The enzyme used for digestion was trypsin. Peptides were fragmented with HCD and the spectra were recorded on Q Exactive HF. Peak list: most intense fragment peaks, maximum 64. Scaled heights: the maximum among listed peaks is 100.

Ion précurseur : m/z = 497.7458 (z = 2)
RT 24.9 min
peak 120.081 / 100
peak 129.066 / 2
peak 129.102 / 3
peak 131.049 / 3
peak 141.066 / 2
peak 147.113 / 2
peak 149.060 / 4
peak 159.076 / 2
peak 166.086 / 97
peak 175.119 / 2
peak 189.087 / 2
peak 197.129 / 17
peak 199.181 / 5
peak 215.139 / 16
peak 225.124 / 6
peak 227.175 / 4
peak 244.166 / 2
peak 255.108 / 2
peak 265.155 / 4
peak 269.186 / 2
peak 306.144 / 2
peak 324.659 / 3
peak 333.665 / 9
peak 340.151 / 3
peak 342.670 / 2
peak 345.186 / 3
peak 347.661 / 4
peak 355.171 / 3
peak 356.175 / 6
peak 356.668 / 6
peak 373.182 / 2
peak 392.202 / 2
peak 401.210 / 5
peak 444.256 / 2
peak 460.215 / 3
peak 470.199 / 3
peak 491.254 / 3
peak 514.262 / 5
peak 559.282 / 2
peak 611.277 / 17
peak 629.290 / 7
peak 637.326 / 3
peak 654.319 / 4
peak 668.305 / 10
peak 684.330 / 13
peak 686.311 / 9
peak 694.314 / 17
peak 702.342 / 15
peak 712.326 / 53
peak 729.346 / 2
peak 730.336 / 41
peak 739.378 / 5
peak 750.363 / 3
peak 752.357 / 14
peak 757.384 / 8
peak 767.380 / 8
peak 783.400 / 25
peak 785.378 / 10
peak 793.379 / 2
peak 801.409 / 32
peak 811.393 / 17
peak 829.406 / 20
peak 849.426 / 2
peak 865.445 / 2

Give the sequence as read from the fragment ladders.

For precursor m/z 497.7458 and charge 2+: neutral mass 993.477 Da.

The y-ion series, read from the C-terminus, with a start of 19.018 (water plus a proton):
y1 166.086: +147.068 = F
y2 265.155: +99.069 = V
y? 637.326: +372.171 = perhaps W + W
y? 752.357: +115.031 = D
y? 865.445: +113.088 = L/I
Intact peptide (MH+) less the final y ion: 129.04 = E

Here is the b series, read from the N-terminus and starting from a proton (1.007):
b? 514.262: +513.255 = an open gap
b? 629.290: +115.028 = D
b? 730.336: +101.046 = T
b? 829.406: +99.070 = V
MH+ minus water minus the last b ion: 147.07 = F

From b 514.262, y 637.326 and the neutral mass: 156.10 = R

Result: ELDRDTVF, 993.477 Da (calculated). The steps do not tell L from I, so the letters chosen there are not shown by the ladders.

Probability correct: 0.99
Fragment matches: 120.081 imm(F) | 166.086 y1 | 712.326 b6-H2O | 730.336 b6 | 801.409 a7 | 829.406 b7 | 811.393 b7-H2O | 611.277 b5-H2O | 215.139 a2 | 702.342 a6 | 752.357 y6 | 629.290 b5 | 225.124 b2-H2O | 356.668 b6-H2O^2 | 514.262 b4 | 265.155 y2 | 340.151 b3-H2O | 355.171 RDT-H2O internal | 637.326 y5 | 865.445 y7 | 373.182 RDT internal | 306.144 b5-H2O^2